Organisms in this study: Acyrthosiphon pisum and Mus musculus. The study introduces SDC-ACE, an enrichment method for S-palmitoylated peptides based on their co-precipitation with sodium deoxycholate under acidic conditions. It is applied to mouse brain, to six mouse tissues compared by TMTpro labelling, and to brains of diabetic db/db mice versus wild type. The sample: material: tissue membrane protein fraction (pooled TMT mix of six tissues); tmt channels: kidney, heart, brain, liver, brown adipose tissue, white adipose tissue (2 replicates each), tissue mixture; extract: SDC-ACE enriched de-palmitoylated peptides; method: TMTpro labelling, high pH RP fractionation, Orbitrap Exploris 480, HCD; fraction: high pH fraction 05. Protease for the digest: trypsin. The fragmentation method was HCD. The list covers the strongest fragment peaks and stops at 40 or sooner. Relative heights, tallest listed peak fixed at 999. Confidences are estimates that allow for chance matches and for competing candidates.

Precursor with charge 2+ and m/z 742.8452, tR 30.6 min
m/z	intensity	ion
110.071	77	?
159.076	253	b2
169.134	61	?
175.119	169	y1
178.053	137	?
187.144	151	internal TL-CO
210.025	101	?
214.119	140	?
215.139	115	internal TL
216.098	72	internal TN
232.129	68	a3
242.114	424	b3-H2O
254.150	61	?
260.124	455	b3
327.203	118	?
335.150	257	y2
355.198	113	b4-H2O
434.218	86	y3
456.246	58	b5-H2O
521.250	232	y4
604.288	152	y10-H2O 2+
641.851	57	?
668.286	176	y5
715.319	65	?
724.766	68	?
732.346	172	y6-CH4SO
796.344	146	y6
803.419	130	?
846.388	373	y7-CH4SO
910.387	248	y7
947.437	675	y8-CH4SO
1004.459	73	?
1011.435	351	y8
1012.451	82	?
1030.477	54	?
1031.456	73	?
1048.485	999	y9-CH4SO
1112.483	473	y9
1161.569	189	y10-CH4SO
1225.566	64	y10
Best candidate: TGTLTTNQM[Oxidation]SVC[Carbamidomethyl]R
Probability: 99%
PTMs: oxidation on M9 and carbamidomethylation on C12
Elemental formula: C57H101N19O23S2
Theoretical neutral mass: 1483.6759 Da
Intensity explained: 83%
Precursor neutral mass: 1483.676 Da
Order not fixed by the main ion series: T1-G2